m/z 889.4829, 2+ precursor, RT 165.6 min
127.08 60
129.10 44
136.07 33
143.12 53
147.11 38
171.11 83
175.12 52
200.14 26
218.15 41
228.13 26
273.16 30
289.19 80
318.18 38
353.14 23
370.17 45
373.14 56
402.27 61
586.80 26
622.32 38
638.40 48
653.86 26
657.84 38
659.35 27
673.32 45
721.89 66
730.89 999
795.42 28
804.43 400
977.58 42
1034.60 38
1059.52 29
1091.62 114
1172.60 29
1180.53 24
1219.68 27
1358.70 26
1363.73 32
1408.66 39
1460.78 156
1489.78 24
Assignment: AVFPGSQGGPLEHVIAAK
Certainty: near certain
Mods: none
Chemical formula: C81H128N22O23
Precursor mass error: -0.6 ppm
Backbone bonds with an ion: 13 of 17
Neutral mass: 1776.951 Da
Fragment matches:
* 143.12 = a(2)
* 147.11 = y(1)
* 171.11 = b(2)
* 200.14 = y(2)-H2O
* 218.15 = y(2)
* 289.19 = y(3)
* 318.18 = b(3)
* 370.17 = int PGSQ
* 402.27 = y(4)
* 638.40 = y(6)
* 653.86 = y(13)(2+)
* 721.89 = y(15)-H2O(2+)
* 730.89 = y(15)(2+)
* 795.42 = y(16)-H2O(2+)
* 804.43 = y(16)(2+)
* 977.58 = y(9)
* 1034.60 = y(10)
* 1091.62 = y(11)
* 1219.68 = y(12)
* 1363.73 = y(14)
* 1460.78 = y(15)
* 1489.78 = b(15)

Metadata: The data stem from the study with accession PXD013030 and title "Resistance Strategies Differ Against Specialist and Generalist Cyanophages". The sample: organism: Synechococcus; treatment: cyanophage infection. The protease used was trypsin. The instrument was Q Exactive, and the fragmentation method was HCD.